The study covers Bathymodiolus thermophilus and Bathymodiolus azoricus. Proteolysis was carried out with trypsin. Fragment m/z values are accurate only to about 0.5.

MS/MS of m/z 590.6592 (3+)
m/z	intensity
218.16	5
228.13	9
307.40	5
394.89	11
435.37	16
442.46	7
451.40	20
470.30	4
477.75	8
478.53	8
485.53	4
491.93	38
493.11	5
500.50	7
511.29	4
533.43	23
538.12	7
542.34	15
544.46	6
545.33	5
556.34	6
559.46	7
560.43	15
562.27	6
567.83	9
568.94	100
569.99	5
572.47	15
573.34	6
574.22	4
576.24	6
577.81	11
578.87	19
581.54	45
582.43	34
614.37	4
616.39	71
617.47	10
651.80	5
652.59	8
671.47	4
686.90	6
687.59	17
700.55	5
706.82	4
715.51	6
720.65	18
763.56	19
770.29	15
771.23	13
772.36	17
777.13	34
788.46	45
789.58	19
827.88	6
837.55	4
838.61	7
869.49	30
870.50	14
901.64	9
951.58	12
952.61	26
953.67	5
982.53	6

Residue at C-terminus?
Lysine, written K.

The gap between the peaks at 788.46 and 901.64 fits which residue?
The gap is 113.18, which matches leucine or isoleucine (L/I), residue mass 113.08.

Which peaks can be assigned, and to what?
218.16  y2
559.46  y5
616.39  y6
788.46  y8
394.89  y8 2+
901.64  y9
451.40  y9 2+
715.51  y14 2+
772.36  y15 2+
228.13  b2
470.30  b4
770.29  b7
869.49  b8
435.37  b8 2+
982.53  b9
491.93  b9 2+
577.81  b11 2+
720.65  b14 2+
777.13  b15 2+
533.43  b10-H2O 2+
568.94  b11-H2O 2+
614.37  a6
542.34  b10 2+ or y5-NH3
617.47  y6 isotope
789.58  y8 isotope
870.50  b8 isotope

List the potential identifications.
INLEDGQVITAGEVLAK
Chance of being right: 0.99
Alternative assignments: n/a